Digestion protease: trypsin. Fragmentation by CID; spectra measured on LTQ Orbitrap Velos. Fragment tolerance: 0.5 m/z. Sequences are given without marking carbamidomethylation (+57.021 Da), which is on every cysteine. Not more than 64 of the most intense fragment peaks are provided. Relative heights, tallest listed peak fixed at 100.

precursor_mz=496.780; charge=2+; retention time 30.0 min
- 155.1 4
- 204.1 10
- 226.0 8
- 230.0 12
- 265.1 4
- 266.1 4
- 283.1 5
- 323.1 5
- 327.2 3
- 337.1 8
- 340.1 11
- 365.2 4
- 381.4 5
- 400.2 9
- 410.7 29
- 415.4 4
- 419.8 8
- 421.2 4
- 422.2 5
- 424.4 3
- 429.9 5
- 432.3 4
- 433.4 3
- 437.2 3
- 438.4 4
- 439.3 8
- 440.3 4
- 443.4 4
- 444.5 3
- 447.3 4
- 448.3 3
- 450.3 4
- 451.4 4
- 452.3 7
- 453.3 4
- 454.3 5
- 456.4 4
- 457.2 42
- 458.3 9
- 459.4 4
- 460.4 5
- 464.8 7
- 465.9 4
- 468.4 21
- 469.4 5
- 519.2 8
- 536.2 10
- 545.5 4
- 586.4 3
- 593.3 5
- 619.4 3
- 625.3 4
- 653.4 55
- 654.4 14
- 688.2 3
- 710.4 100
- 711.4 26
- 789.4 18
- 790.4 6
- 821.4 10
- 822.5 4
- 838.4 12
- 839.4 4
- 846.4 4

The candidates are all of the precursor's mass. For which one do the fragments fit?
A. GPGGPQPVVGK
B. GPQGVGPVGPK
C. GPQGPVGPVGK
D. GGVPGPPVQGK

C
Matched b and y ions stand at 7 for A, 13 for B, 17 for C and 8 for D.

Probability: 99%
Peaks accounted for: y8 (710.4), y7 (653.4), y5 (457.2), y8 isotope (711.4), y10^2+ (468.4), b9 (789.4), y7 isotope (654.4), y9 (838.4), b4 (340.1), b6 (536.2), y9-NH3 (821.4), y2 (204.1), y5 isotope (458.3), y4 (400.2), y9^2+ (419.8), b6-NH3 (519.2), b9 isotope (790.4), b3 (283.1), b4-NH3 (323.1), b7 (593.3), b3-H2O (265.1), y9 isotope (839.4), y9-NH3 isotope (822.5), b10 (846.4), b2 (155.1), b5 (437.2)